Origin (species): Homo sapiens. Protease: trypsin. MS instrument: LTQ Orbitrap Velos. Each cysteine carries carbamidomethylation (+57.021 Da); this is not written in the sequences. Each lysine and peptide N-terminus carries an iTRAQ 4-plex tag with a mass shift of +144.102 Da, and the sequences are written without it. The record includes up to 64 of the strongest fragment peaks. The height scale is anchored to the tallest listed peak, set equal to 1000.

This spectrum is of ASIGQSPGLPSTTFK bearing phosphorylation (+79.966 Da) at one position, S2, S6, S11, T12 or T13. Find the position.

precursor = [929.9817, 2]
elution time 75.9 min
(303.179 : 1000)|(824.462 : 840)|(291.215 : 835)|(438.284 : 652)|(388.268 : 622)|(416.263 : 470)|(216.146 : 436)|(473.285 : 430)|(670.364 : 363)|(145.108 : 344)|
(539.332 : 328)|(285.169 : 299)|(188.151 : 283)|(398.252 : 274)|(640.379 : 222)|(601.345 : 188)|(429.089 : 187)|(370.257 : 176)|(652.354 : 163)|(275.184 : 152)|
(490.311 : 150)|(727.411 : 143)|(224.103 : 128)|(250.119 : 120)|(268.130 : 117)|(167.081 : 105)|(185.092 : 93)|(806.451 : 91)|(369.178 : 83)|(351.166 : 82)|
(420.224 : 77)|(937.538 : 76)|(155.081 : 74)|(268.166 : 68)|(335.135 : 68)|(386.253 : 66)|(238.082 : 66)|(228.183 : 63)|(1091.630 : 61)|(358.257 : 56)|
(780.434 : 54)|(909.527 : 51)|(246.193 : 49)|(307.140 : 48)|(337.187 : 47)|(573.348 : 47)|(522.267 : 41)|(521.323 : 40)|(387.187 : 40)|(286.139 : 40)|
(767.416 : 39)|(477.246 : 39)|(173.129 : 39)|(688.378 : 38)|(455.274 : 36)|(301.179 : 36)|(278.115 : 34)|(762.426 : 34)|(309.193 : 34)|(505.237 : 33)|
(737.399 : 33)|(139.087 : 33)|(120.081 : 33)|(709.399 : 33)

The site is S6, and the peptide is written ASIGQS[+79.9663]PGLPSTTFK. b2 at 303.179, b3 at 416.263 and b4 at 473.285 can be matched with the modification on S6, but not with it on S2. Modification at S6 explains y5 at 727.411, y6 at 824.462 and y9 at 1091.630; modification at S11 does not. Looking at y4 at 640.379, y5 at 727.411 and y6 at 824.462, the match is with S6, not with T12.

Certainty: 0.99
Fragment assignments:
120.08,immonium F
145.11,tag ion
155.08,int(PG)
167.08,int(PS-H2O)
185.09,int(PS)
188.15,a1
216.15,b1
268.13,int(PST-H2O)
268.17,int(PGL)
275.18,a2
285.17,b2-H2O
286.14,int(PST)
291.22,y1
303.18,b2
387.19,int(PSTT)
388.27,a3
398.25,b3-H2O
416.26,b3
438.28,y2
455.27,b4-H2O
473.29,b4
521.32,y3-H2O
539.33,y3
573.35,a5
601.35,b5
640.38,y4
670.36,b6-H3PO4
709.40,y5-H2O
727.41,y5
767.42,b7-H3PO4
806.45,y6-H2O
824.46,y6
1091.63,y9